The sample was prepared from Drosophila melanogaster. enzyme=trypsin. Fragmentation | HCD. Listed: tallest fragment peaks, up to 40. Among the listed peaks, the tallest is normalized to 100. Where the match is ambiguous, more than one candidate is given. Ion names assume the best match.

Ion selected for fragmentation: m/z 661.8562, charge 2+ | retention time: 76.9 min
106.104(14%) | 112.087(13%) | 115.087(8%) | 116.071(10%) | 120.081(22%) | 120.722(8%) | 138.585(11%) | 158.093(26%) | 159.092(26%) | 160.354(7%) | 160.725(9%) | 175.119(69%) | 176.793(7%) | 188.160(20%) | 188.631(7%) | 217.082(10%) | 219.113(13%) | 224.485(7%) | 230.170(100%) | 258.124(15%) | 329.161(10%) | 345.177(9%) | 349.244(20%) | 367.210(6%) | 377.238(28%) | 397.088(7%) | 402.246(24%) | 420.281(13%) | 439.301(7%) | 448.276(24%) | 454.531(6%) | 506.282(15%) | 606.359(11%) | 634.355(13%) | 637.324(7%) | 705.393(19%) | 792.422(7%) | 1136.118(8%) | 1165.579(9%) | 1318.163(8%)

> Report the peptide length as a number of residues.
10 residues long.

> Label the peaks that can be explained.
y1+ +R: 175.119
y4+ +GVA: 402.246
b1+ +[TMT6plex]-F: 377.238
b2+ +A: 448.276
b3+ +W: 634.355
b4+ +A: 705.393
b5+ +S: 792.422
y1-NH3+: 158.093
a1+: 349.244
a2+: 420.281
a3+: 606.359
internal SE: 217.082
internal AW: 258.124
internal AWA: 329.161
immonium R-NH3: 112.087
immonium F: 120.081
immonium W: 159.092
whole tag: 230.170

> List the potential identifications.
[TMT6plex]-FAWASEGVAR
P(correct): 99%

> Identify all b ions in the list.
b1, b2, b3, b4 and b5.